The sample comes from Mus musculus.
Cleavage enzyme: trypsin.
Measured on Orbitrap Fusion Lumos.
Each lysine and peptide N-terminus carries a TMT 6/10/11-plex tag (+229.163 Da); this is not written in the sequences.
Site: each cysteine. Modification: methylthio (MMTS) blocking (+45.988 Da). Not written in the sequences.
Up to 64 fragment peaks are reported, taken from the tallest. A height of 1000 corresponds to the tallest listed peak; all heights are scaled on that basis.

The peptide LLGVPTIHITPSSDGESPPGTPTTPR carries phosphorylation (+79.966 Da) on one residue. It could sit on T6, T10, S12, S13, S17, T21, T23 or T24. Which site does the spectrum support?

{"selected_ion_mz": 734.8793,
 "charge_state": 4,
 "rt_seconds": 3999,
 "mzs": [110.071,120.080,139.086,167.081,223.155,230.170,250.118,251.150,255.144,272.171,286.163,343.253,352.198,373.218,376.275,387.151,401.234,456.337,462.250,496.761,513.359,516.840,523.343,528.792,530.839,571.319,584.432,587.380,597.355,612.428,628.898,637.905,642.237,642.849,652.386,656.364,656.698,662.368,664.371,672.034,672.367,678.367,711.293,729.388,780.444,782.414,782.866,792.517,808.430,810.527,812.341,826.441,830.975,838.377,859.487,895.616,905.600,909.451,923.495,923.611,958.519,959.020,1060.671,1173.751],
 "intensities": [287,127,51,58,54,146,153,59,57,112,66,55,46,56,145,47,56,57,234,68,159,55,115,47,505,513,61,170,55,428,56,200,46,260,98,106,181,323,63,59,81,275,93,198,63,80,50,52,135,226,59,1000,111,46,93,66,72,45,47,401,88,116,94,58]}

S17 carries the modification: LLGVPTIHITPSSDGES[Phospho]PPGTPTTPR. Localization to S17 is in line with b14++ at 830.975 and b15++ at 859.487; localization to S13 is not. The fragment evidence, y9++ at 462.250, y7+ at 729.388 and y8+ at 826.441, agrees with S17 but not with T21. Compatible with b14++ at 830.975 and b15++ at 859.487: S17. Not compatible: S12.

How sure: confident, 99%
Fragment annotation:
* 110.071 = Imm-H
* 223.155 = IH-CO internal
* 230.170 = intact tag
* 251.150 = IH internal
* 255.144 = y2-NH3+
* 272.171 = y2+
* 286.163 = y5++
* 343.253 = b1+
* 352.198 = TIH internal
* 373.218 = y3+
* 387.151 = PSSD internal
* 456.337 = b2+
* 462.250 = y9++
* 496.761 = y10-H3PO4++
* 513.359 = b3+
* 530.839 = b8++
* 571.319 = y5+
* 584.432 = a4+
* 587.380 = b9++
* 612.428 = b4+
* 628.898 = b10-H2O++
* 637.905 = b10++
* 672.367 = y6+
* 729.388 = y7+
* 782.866 = y16-H3PO4++
* 792.517 = b6-H2O+
* 808.430 = y8-H2O+
* 810.527 = b6+
* 826.441 = y8+
* 830.975 = b14++
* 859.487 = b15++
* 895.616 = a7+
* 905.600 = b7-H2O+
* 923.495 = y9+
* 923.611 = b7+
* 958.519 = b17-H3PO4++
* 959.020 = b17-H3PO4++ iso1
* 1060.671 = b8+
* 1173.751 = b9+